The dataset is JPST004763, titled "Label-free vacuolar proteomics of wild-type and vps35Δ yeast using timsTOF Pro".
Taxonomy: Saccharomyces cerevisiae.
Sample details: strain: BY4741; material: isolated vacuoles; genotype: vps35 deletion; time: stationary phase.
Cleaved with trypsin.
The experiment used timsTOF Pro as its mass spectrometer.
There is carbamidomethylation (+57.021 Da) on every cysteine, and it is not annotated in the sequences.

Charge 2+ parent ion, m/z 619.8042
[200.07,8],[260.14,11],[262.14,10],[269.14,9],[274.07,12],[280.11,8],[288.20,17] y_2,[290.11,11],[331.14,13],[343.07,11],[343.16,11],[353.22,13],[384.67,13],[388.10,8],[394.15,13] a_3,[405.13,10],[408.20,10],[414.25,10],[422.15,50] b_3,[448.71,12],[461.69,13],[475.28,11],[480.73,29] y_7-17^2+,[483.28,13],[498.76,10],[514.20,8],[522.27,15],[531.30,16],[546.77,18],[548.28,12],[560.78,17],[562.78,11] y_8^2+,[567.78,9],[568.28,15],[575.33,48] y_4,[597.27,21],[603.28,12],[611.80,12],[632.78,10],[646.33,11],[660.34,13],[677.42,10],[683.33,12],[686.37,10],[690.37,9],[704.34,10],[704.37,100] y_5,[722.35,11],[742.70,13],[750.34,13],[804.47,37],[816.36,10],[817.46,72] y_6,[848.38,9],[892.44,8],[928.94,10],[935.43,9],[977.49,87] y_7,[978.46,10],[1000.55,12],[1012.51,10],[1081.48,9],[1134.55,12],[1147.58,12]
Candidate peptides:
* NFCIETWIR: confident
PTMs: only the fixed ones
Error: +2.0 ppm
Explained intensity: 40%
Bonds covered: 6 of 8
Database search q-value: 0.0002
Protein: Palmitoyltransferase AKR1 (AKR1, P39010)
Organism: Saccharomyces cerevisiae
Neutral mass: 1237.594 Da
Order not shown by the fragments: T6-W7, I8-R9